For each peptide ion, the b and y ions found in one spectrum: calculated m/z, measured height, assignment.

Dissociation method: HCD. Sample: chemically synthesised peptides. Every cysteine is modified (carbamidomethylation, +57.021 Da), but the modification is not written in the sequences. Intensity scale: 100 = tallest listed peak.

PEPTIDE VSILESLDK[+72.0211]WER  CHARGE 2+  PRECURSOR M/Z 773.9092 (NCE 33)
175.119 34 y1
187.108 21 b2
300.192 19 b3
304.162 10 y2
413.276 4 b4
490.241 19 y3
624.317 2 y9^2
629.350 2 b6
690.357 43 y4
805.384 38 y5
918.468 27 y6
1005.500 96 y7
1134.543 100 y8
1247.627 74 y9
1360.711 10 y10
1447.743 8 y11

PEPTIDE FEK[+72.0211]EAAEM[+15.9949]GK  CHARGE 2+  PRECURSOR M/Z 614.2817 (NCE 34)
147.113 11 y1
204.134 26 y2
276.128 1 y5^2
277.118 38 b2
351.170 49 y3
476.226 24 y8^2
477.234 52 b3
480.212 28 y4
540.747 2 y9^2
541.229 1 b9^2
551.249 48 y5
606.277 6 b4
622.286 100 y6
677.314 2 b5
751.329 89 y7
877.394 1 b7
951.445 67 y8
1080.488 11 y9

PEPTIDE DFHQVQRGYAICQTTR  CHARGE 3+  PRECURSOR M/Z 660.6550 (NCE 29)
175.119 5 y1
333.155 1 y5^2
400.162 19 b3
456.228 2 b7^2
484.738 4 b8^2
505.273 4 y4
528.220 8 b4
566.270 8 b9^2
601.789 14 b10^2
613.309 7 y10^2
627.289 4 b5
665.304 15 y5
677.338 20 y11^2
726.872 49 y12^2
755.347 1 b6
778.388 7 y6
790.902 100 y13^2
849.425 8 y7
859.431 33 y14^2
1069.510 4 y9
1202.570 2 b10